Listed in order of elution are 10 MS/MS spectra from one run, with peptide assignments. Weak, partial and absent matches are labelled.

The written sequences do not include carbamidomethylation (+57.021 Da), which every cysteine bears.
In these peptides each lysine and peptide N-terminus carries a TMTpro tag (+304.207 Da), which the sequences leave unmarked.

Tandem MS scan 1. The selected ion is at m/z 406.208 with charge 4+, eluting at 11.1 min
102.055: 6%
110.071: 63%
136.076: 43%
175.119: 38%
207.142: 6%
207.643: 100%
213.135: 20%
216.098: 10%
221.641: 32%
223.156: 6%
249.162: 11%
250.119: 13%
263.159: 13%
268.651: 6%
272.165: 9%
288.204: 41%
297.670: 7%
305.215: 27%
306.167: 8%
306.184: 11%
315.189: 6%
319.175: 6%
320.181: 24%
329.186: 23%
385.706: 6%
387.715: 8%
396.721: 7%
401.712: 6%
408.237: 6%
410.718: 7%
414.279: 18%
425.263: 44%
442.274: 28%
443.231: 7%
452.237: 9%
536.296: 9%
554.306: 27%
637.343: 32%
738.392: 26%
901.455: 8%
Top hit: HTNYTM[Oxidation]EHIR (uncertain); or HTNYTM[Oxidation]EHLR (uncertain)
Peak identities (best match):
110.071 Imm-H
425.263 y3
136.076 Imm-Y
288.204 y2
175.119 y1
637.343 y5-64
221.641 b1^2+
442.274 b1
554.306 y4
305.215 intact tag
738.392 y6-64
320.181 b3-18^2+
329.186 b3^2+
213.135 y3^2+
414.279 a1
263.159 b2-18^2+
216.098 int. TN
272.165 b2^2+
452.237 b5-18^2+
536.296 y4-18
901.455 y7-64
410.718 b4^2+
408.237 y3-17
268.651 y4-18^2+
102.055 Imm-E

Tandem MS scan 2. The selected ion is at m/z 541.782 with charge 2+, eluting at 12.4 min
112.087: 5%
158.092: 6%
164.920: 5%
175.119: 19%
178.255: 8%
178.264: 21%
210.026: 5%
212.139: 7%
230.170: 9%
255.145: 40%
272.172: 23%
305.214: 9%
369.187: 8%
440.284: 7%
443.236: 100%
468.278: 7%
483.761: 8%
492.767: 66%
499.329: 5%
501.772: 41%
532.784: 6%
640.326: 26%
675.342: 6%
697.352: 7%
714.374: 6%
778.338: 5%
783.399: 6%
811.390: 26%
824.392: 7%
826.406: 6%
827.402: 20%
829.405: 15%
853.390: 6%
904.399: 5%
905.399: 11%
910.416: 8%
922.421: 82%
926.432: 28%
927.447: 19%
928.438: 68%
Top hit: YGDGNPR (secure)
Peak identities:
443.236 y4
255.145 y2-17
640.326 b3
811.390 b5
272.172 y2
175.119 y1
305.214 intact tag
369.187 y3-17
440.284 a1
468.278 b1
697.352 b4
158.092 y1-17
783.399 a5
112.087 Imm-R-17

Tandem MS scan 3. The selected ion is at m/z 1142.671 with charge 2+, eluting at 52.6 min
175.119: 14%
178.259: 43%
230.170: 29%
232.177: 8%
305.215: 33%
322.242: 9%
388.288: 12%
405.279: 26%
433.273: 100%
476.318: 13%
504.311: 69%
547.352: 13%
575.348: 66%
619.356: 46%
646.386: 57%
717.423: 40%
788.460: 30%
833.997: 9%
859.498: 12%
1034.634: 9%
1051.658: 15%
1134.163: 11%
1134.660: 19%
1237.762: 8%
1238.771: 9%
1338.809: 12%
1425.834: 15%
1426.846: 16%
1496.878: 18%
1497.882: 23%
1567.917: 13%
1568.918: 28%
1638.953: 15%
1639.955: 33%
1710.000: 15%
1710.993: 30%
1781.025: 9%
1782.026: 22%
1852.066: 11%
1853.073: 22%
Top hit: QAAAAAASTSVKPIFSR (secure)
Peak identities:
433.273 b1
504.311 b2
575.348 b3
646.386 b4
619.356 y5
717.423 b5
305.215 intact tag
788.460 b6
1710.993 y14 13C
405.279 a1
1497.882 y11 13C
1853.073 y16 13C
1134.660 parent-17^2+ 13C
1496.878 y11
1426.846 y10 13C
1051.658 y6
1425.834 y10
1710.000 y14
1638.953 y13
175.119 y1
547.352 a3
1567.917 y12
476.318 a2
1338.809 y9
859.498 b7
1134.163 parent-17^2+
1852.066 y16
1238.771 y8 13C
1034.634 y6-17
1781.025 y15
1237.762 y8

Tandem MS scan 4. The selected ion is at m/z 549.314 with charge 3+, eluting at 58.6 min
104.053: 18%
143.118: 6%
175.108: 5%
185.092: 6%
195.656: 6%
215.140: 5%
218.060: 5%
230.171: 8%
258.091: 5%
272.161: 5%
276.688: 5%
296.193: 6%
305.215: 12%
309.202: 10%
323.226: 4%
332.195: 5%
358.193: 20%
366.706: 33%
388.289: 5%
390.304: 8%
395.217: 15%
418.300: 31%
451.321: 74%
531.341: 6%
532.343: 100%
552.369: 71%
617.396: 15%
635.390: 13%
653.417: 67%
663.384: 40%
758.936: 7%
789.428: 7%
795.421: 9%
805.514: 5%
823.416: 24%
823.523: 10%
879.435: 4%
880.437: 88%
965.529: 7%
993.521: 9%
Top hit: INMCGLTTK (secure)
Peak identities:
532.343 b2
880.437 b5
451.321 y1
552.369 y2
653.417 y3
663.384 b3
418.300 b1
823.416 b4
104.053 Imm-M
635.390 a3
305.215 intact tag
823.523 y5
993.521 b6
795.421 a4
390.304 a1
965.529 a6
272.161 int. GLT
805.514 y5-18
218.060 int. CG
276.688 y2^2+
215.140 int. LT

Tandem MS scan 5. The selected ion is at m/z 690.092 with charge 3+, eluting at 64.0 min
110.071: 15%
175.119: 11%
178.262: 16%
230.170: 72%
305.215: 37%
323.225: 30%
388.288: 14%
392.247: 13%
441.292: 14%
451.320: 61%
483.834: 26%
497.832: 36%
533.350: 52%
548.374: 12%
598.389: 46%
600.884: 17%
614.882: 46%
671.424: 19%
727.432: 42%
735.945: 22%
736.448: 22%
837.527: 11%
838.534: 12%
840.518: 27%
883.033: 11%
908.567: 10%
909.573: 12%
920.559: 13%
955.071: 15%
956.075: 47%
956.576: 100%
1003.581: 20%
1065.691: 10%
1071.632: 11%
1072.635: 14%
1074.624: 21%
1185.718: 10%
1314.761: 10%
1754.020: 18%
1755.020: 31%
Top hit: SKGIAYIEFK (secure)
Peak identities:
451.320 y1
533.350 b5^2+
614.882 b6^2+
598.389 y2
727.432 y3
305.215 intact tag
497.832 b4^2+
840.518 y4
736.448 b8^2+ 13C
735.945 b8^2+
1074.624 y6
1003.581 y5
671.424 b7^2+
441.292 b3^2+
392.247 b1
1065.691 b5

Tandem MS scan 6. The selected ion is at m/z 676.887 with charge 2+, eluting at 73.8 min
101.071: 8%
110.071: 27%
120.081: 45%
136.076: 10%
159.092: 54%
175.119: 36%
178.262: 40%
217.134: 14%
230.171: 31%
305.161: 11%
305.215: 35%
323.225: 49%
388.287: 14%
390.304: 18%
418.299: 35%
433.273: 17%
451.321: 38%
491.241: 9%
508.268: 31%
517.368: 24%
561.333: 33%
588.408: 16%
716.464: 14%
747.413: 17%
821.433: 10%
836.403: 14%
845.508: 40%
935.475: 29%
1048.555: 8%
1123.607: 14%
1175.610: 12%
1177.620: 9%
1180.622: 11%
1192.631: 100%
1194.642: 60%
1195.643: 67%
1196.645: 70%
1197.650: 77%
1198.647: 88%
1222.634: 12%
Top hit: LVAQEWFR (secure)
Peak identities:
159.092 Imm-W
120.081 Imm-F
845.508 b5
175.119 y1
418.299 b1
305.215 intact tag
508.268 y3
935.475 y7
517.368 b2
390.304 a1
588.408 b3
836.403 y6
716.464 b4
305.161 y2-17
491.241 y3-17
101.071 Imm-Q

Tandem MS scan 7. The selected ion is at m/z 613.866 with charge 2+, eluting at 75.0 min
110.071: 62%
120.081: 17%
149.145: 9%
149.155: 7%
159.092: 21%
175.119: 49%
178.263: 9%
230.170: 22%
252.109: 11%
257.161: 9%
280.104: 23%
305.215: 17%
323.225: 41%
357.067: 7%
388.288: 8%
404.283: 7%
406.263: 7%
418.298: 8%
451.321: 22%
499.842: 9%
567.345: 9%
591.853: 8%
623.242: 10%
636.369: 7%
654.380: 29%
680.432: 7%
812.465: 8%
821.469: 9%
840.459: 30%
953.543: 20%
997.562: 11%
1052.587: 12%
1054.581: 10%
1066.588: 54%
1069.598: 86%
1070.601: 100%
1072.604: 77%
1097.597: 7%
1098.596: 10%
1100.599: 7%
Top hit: TFTWLVR (secure)
Peak identities:
175.119 y1
840.459 b4
654.380 b3
159.092 Imm-W
953.543 b5
120.081 Imm-F
305.215 intact tag
257.161 y2-17
821.469 y6
812.465 a4
636.369 b3-18
406.263 b1

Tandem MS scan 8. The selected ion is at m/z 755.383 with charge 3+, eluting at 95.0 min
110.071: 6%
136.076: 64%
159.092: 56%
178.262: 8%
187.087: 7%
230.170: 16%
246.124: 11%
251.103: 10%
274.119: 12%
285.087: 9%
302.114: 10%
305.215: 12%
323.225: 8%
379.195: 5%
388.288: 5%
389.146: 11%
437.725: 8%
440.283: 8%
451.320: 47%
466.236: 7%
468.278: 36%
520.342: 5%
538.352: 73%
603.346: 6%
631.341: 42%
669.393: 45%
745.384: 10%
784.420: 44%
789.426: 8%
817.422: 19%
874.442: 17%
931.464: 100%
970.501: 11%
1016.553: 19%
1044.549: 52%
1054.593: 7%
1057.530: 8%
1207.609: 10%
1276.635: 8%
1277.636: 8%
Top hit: YYWGGLYSWDMSK (secure)
Peak identities:
931.464 b5
538.352 y2
136.076 Imm-Y
159.092 Imm-W
1044.549 b6
451.320 y1
669.393 y3
784.420 y4
631.341 b2
468.278 b1
817.422 b3
1016.553 a6
874.442 b4
305.215 intact tag
274.119 int. SW
246.124 int. SW-28
389.146 int. SWD
970.501 y5
1207.609 b7
302.114 int. WD
251.103 int. YS
1057.530 y6
789.426 a3
440.283 a1
1277.636 b8-18 13C
1276.635 b8-18
603.346 a2
520.342 y2-18

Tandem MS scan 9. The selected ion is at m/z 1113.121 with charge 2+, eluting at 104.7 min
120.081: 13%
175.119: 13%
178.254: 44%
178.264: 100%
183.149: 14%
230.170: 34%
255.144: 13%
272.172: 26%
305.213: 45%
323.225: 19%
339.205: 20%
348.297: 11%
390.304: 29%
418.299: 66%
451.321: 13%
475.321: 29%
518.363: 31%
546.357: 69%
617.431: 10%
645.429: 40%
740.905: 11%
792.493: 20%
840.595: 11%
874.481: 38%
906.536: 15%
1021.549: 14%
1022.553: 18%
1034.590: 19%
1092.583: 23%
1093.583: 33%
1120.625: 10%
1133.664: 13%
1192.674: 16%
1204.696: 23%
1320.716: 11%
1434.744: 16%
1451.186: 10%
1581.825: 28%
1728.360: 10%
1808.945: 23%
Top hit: LGAVFNQVAFPLQYTPR (secure)
Peak identities:
546.357 b3
418.299 b1
305.213 intact tag
645.429 b4
874.481 y7
518.363 a3
390.304 a1
475.321 b2
272.172 y2
1092.583 y9
1204.696 b9
792.493 b5
339.205 int. PLQ
1034.590 b7
906.536 b6
1021.549 y8
1133.664 b8
175.119 y1
255.144 y2-17
120.081 Imm-F
617.431 a4

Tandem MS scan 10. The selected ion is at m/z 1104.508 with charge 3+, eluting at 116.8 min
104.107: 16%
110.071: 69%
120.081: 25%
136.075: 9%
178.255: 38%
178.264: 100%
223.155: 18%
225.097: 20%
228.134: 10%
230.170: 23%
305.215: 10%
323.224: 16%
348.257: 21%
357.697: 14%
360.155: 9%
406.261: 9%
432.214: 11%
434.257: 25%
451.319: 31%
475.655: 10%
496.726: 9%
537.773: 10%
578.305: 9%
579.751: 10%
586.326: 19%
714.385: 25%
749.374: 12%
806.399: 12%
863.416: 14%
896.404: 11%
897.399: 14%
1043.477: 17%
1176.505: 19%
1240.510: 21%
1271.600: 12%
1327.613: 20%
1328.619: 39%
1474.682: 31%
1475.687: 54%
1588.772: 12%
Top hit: EGSGGGGGM[Oxidation]DDIFSHIFGGGLFGFMGNQSR (probable)
Peak identities:
110.071 Imm-H
1475.687 y14 13C
1474.682 y14
120.081 Imm-F
434.257 b1
1240.510 b11
1327.613 y13
1176.505 b11-64
1043.477 y9
863.416 b8
806.399 b7
749.374 b6
896.404 y8
305.215 intact tag
228.134 int. GGL
578.305 b3
406.261 a1

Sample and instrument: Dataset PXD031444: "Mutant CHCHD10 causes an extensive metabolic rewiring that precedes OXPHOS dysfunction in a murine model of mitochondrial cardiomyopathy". Sampled organism(s): Mus musculus. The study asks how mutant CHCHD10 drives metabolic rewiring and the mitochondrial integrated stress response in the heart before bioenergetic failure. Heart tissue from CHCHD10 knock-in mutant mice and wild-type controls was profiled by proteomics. Conditions of this sample: material: heart. Digestion of the proteins employed trypsin. MS2 spectra: HCD, acquired on Orbitrap Fusion Lumos.